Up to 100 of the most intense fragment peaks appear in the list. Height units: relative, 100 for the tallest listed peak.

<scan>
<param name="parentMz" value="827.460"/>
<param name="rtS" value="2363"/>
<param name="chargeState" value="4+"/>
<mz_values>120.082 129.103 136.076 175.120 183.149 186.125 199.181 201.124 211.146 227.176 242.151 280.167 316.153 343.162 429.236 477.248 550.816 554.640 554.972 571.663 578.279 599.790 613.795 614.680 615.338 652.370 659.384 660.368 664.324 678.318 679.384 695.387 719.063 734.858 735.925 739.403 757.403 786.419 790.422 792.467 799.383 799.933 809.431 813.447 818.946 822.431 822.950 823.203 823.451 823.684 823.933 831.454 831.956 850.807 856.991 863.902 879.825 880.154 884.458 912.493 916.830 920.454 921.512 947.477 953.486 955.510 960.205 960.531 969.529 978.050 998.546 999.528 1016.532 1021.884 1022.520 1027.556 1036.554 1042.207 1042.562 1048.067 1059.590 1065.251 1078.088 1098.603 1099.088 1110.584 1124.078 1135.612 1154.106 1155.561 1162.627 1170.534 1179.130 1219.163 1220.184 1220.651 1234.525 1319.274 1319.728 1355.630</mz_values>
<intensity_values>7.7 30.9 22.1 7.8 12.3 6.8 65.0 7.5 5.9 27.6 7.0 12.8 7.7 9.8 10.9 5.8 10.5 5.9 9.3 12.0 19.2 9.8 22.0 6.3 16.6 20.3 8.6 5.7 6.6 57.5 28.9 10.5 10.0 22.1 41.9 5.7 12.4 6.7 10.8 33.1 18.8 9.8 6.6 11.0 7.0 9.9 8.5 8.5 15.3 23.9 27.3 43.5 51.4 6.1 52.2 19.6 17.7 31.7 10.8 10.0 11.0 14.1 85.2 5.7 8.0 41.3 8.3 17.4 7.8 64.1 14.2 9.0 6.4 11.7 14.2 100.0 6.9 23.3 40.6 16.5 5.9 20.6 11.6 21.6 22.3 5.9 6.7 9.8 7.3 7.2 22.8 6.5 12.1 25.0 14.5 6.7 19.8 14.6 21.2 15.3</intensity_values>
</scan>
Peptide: ILSDLQSLLQTGKPLLERGNEQIGGRIEQT (prob. 0.90)
PTMs: none | Elemental formula: C142H244N42O48 | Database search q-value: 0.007 | Order taken from the database: L5-Q6, G12-K13, P14-T30
Interpreted peaks:
- a2, 199.181
- b2, 227.176
- int LSD, 316.153
- b4, 429.236
- b6-H2O, 652.370
- b7-H2O, 739.403
- b7, 757.403
- precursor-H2O^4+, 822.950
- precursor-NH3^4+, 823.203
- precursor-NH3^4+ 13C, 823.451
- y23^3+, 850.807
- y24^3+, 879.825
- y24^3+ 13C, 880.154
- y17^2+, 955.510
- y26^3+, 960.205
- y26^3+ 13C, 960.531
- y27^3+, 998.546
- y28^3+, 1027.556
- y19^2+, 1048.067
- y29^3+, 1065.251
- y20^2+, 1098.603
- y21-NH3^2+, 1154.106
- y21^2+, 1162.627
- y22^2+, 1219.163

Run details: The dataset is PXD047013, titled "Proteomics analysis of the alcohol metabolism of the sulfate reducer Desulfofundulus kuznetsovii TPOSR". Species sampled: Desulfofundulus sp. TPOSR. The study asks which enzymes a newly isolated thermophilic sulfate reducer uses to oxidise methanol, since its methyl transferase operon is incomplete. Cells were grown with sulfate and methanol, ethanol or lactate as electron donor, in medium with or without cobalt and vitamin B12, and whole-cell proteomes were compared by label-free quantification. The peptides come from proteins digested with trypsin. Measured on Orbitrap Exploris 480 (HCD).